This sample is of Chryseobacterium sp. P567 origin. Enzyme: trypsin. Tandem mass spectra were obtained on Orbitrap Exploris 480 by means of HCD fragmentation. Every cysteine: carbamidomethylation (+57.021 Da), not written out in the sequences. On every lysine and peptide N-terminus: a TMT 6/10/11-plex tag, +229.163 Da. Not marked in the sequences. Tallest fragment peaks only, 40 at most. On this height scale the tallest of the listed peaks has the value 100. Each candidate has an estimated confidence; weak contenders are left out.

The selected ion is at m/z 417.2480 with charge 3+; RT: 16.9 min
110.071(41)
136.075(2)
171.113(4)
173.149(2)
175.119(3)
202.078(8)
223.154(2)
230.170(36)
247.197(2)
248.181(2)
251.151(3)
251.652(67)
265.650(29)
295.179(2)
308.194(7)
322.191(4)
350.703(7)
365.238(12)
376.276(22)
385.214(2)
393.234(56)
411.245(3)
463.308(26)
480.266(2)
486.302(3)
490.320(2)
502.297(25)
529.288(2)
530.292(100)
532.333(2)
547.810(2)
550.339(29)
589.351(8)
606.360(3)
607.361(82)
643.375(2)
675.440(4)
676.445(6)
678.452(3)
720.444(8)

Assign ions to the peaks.
376.276 [y1] | 463.308 [y2] | 550.339 [y3] | 607.361 [y4] | 720.444 [y5] | 393.234 [b1] | 530.292 [b2] | 265.650 [b2(2+)] | 643.375 [b3] | 322.191 [b3(2+)] | 350.703 [b4(2+)] | 223.154 [y2-H2O(2+)] | 532.333 [y3-H2O] | 589.351 [y4-H2O] | 295.179 [y4-H2O(2+)] | 385.214 [b5-H2O(2+)] | 365.238 [a1] | 502.297 [a2] | 411.245 [precursor-H2O(3+)] | 171.113 [internal LG] | 251.151 [internal HL] | 110.071 [imm(H)] | 136.075 [imm(Y)] | 230.170 [cleaved tag]

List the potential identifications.
YHLGSSK [99%]

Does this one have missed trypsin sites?
It has none.

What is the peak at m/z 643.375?
The ion b3 gives the peak at m/z 643.375; it corresponds to the first 3 residues (YHL), charge 1+.

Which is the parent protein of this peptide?
oxoglutarate dehydrogenase (succinyl-transferring) (EU348_07545, A0A411DKZ5, Chryseobacterium indologenes), residues 296 to 302; it is shared, with other genes numbering 5.

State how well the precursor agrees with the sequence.
By calculation the m/z is 417.2483, which means an error of -0.8 ppm.